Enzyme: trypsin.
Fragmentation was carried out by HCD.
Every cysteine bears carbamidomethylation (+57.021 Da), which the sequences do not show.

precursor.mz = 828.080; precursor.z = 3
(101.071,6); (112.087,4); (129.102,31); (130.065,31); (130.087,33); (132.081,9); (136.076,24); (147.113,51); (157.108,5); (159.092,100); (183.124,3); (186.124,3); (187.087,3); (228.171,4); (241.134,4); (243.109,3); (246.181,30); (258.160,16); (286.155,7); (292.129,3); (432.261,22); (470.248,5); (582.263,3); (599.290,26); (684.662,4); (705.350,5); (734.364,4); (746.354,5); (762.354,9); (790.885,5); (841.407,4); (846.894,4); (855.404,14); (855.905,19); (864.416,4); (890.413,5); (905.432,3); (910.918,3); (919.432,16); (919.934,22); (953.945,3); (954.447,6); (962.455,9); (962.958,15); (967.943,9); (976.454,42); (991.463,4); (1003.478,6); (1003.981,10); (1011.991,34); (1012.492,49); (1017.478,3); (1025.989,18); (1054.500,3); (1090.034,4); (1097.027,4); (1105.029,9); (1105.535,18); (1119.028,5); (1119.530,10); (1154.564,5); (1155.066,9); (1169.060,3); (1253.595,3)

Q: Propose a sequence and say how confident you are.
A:
* RANGAEYQTYVRGNEQNVWVK - 99%

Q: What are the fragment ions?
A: immonium Q at 101.071, immonium R-NH3 at 112.087, y1-H2O at 129.102, y1-NH3 at 130.087, immonium Y at 136.076, y1 at 147.113, immonium W at 159.092, y2-H2O at 228.171, int QN at 243.109, y2 at 246.181, int VW-CO at 258.160, int VW at 286.155, int YQ at 292.129, y3 at 432.261, b5 at 470.248, b6-NH3 at 582.263, b6 at 599.290, b12²⁺ at 705.350, a7 at 734.364, b7 at 762.354, b14²⁺ at 790.885, b15-NH3²⁺ at 846.894, b15²⁺ at 855.404, b15²⁺ 13C at 855.905, b8 at 890.413, b16-NH3²⁺ at 910.918, b16²⁺ at 919.432, b16²⁺ 13C at 919.934, b17-NH3²⁺ at 967.943, b17²⁺ at 976.454, b9 at 991.463, b18-NH3²⁺ at 1017.478, b18²⁺ at 1025.989, b19²⁺ at 1119.028, y19-NH3²⁺ at 1119.530, y20-H2O²⁺ at 1154.564, y20-H2O²⁺ 13C at 1155.066, b11 at 1253.595